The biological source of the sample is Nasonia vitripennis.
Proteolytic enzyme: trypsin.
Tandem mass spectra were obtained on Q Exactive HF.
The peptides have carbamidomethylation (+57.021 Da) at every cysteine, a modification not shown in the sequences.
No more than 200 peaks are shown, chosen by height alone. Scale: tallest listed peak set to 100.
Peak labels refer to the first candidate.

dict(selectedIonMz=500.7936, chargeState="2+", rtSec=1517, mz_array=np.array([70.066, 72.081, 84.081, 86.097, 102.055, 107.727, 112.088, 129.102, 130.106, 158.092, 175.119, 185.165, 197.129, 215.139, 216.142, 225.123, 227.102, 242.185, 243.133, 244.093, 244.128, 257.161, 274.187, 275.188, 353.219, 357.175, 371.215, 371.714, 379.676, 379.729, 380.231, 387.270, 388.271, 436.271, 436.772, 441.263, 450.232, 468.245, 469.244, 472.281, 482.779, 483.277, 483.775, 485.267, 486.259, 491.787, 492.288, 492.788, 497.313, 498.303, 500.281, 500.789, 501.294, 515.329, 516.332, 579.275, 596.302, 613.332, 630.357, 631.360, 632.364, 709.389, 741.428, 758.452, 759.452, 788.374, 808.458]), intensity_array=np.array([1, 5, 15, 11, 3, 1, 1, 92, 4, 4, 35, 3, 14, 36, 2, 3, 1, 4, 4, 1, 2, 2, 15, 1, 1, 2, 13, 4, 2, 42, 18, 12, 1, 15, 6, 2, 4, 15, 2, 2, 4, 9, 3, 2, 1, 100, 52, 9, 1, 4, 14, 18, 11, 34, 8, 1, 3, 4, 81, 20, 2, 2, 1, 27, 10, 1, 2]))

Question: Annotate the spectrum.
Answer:
y1 +R: 175.119
y2 +V: 274.187
y3 +L: 387.270
y4 +Q: 515.329
y5 +D: 630.357
y6 +K: 758.452
y6++: 379.729
y7++ +L: 436.271
b2 +EL: 243.133
b4 +KD: 486.259
y1-NH3: 158.092
y2-NH3: 257.161
y4-NH3: 498.303
y5-NH3: 613.332
y6-NH3: 741.428
y6-NH3++: 371.215
b2-H2O: 225.123
b3-H2O: 353.219
b4-H2O: 468.245
b5-H2O: 596.302
b6-H2O: 709.389
b7-H2O: 808.458
a1: 102.055
a2: 215.139
parent-H2O++: 491.787
parent++: 500.789
LK internal: 242.185
DQ internal: 244.093
KD internal: 244.128
DQL internal: 357.175
imm. V: 72.081
imm. K-NH3: 84.081
imm. L/I: 86.097
imm. R-NH3: 112.088
a2 M+1: 216.142
y2 M+1: 275.188
y6-NH3++ M+1: 371.714
y6++ M+1: 380.231
y3 M+1: 388.271
y7++ M+1: 436.772
b4-H2O M+1: 469.244
parent-H2O++ M+1: 492.288
parent-H2O++ M+2: 492.788
parent++ M+1: 501.294
y4 M+1: 516.332
y5 M+1: 631.360
y5 M+2: 632.364
y6 M+1: 759.452

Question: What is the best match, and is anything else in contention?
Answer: ELKDQLVR - 99%